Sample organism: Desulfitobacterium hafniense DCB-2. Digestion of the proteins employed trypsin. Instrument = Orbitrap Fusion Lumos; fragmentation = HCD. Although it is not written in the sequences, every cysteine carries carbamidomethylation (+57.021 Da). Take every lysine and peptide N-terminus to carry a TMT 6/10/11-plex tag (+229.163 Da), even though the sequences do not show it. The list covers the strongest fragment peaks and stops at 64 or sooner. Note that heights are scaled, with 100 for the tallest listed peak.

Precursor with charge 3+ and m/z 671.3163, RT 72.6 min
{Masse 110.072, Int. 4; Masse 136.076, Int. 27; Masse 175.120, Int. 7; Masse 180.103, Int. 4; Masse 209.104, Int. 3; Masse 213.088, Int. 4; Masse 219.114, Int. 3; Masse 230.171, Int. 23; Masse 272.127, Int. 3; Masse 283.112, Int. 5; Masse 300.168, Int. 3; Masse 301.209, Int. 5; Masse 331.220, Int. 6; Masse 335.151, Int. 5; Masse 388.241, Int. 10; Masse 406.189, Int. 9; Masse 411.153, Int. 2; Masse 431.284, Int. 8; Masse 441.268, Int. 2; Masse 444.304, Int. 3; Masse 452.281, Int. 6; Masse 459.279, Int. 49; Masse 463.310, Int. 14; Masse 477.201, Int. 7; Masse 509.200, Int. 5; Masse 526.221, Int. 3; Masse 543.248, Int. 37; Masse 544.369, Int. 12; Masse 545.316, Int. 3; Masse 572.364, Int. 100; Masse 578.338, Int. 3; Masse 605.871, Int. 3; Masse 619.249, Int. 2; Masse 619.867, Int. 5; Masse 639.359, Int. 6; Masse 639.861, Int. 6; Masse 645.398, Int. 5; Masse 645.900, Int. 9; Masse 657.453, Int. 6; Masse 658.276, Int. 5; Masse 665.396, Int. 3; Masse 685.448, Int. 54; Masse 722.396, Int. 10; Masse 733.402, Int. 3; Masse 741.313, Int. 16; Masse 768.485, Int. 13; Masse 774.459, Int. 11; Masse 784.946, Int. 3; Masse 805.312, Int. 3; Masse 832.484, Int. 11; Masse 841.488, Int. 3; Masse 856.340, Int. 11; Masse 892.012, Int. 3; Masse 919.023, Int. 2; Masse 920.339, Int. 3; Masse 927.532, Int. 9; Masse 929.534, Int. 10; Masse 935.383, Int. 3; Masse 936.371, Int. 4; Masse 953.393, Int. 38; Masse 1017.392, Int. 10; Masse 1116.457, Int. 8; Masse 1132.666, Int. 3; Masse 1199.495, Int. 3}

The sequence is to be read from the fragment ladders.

Precursor record: m/z 671.3163 | charge 3+ | neutral mass 2010.927 Da.

In the y series, reading runs from the C-terminus and begins at water plus a proton (19.018):
y1 175.120: +156.102 = R
y2 335.151: +160.031 = C(+57.02)
y3 406.189: +71.038 = A
y4 543.248: +137.059 = H
y5 658.276: +115.028 = D
y6 805.312: +147.036 = M(+15.99)
y7 920.339: +115.027 = D
y8 1017.392: +97.053 = P
Difference between MH+ and the last y ion: 994.54 = a gap (residues unknown)

b series, N-terminal residue first, counted from a proton (1.007):
b1 301.209: +300.202 = A with the terminal +229.16
b2 388.241: +87.032 = S
b3 459.279: +71.038 = A
b4 572.364: +113.085 = L/I
b5 685.448: +113.084 = L/I
b6 832.484: +147.036 = M(+15.99)

Across the two ladders, b 832.484 to the complement of y 1017.392: 163.07 = Y

This spectrum was matched to ASALIM[+15.9949]YPDM[+15.9949]DHACR, which has a computed mass of 2010.916 Da. These steps cannot tell L from I.

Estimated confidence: 99%
Fragment matches: {"b4": 572.364, "b5": 685.448, "b3": 459.279, "y8-CH4SO": 953.393, "y4": 543.248, "imm(Y)": 136.076, "intact tag": 230.171, "y6-CH4SO": 741.313, "b6-CH4SO": 768.485, "a4": 544.369, "b6": 832.484, "y7-CH4SO": 856.340, "b2": 388.241, "y8": 1017.392, "y3": 406.189, "a3": 431.284, "y9-CH4SO": 1116.457, "y8-CH4SO(2+)": 477.201, "y1": 175.120, "a5": 657.453, "y5": 658.276, "b1": 301.209, "y8(2+)": 509.200, "y2": 335.151, "internal PD": 213.088, "imm(H)": 110.072, "y4-NH3": 526.221, "internal HA": 209.104, "y7": 920.339, "y6": 805.312, "y4(2+)": 272.127, "b3-H2O": 441.268}